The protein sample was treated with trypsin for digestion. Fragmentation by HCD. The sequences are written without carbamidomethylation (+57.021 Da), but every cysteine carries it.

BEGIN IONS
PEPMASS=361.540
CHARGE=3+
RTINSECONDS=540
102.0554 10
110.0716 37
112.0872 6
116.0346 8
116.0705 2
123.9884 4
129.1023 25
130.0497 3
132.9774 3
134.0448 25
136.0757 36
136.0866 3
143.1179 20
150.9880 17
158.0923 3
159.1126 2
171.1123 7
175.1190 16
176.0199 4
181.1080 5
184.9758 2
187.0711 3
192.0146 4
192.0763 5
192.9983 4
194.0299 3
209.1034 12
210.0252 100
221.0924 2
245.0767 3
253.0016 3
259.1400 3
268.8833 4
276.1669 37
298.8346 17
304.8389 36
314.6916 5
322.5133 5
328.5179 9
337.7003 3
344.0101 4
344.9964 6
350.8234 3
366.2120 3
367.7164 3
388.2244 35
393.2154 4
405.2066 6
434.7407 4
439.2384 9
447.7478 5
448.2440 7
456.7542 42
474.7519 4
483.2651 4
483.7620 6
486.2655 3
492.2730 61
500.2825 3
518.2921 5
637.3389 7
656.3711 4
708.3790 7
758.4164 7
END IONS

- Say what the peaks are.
  175.1190 y1
276.1669 y2
405.2066 y3
518.2921 y4
337.7003 y5++
388.2244 y6++
456.7542 y7++
304.8389 y7+++
492.2730 y8++
328.5179 y8+++
171.1123 b2
158.0923 y1-NH3
259.1400 y2-NH3
500.2825 y4-H2O
758.4164 y6-NH3
447.7478 y7-H2O++
448.2440 y7-NH3++
483.2651 y8-H2O++
483.7620 y8-NH3++
143.1179 a2
181.1080 AH-CO internal
209.1034 AH internal
102.0554 imm E
110.0716 imm H
112.0872 imm R-NH3

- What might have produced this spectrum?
  VAHTRLETR - 99%